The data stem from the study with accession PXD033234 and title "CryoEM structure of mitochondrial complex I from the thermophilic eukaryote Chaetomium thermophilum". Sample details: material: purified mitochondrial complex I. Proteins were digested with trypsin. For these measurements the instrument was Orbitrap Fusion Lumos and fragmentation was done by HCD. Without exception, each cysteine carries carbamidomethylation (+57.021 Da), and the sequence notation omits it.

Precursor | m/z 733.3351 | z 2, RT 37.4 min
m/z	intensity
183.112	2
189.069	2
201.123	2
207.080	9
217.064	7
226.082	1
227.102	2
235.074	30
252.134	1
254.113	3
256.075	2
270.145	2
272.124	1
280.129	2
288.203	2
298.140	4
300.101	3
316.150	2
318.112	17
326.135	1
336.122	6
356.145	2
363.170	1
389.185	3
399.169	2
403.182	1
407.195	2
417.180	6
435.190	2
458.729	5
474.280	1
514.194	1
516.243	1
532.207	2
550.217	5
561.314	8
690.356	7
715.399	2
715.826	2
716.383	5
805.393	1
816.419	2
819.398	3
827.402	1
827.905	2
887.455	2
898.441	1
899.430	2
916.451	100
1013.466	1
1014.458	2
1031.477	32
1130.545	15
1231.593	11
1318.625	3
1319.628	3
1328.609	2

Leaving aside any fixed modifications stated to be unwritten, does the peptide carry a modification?
Yes, the peptide carries oxidation on M1.

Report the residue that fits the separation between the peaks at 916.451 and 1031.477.
With a residue mass of 115.027, aspartate (D) matches the gap of 115.026.

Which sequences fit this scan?
M(ox)STVDPEESWLR
Conf.: confident, 99%

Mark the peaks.
183.112: int. TV-H2O, 201.123: int. TV, 207.080: a2, 217.064: b2-H2O, 227.102: int. PE, 235.074: b2, 272.124: b3-CH4SO, 288.203: y2, 298.140: int. TVD-H2O, 316.150: int. TVD, 318.112: b3-H2O, 336.122: b3, 356.145: int. PEE, 403.182: int. STVD, 407.195: a4, 417.180: b4-H2O, 435.190: b4, 458.729: y7 2+, 474.280: y3, 516.243: y8 2+, 532.207: b5-H2O, 550.217: b5, 561.314: y4, 690.356: y5, 819.398: y6, 898.441: y7-H2O, 899.430: y7-NH3, 916.451: y7, 1013.466: y8-H2O, 1014.458: y8-NH3, 1031.477: y8, 1130.545: y9, 1231.593: y10, 1318.625: y11, 1319.628: y11 13C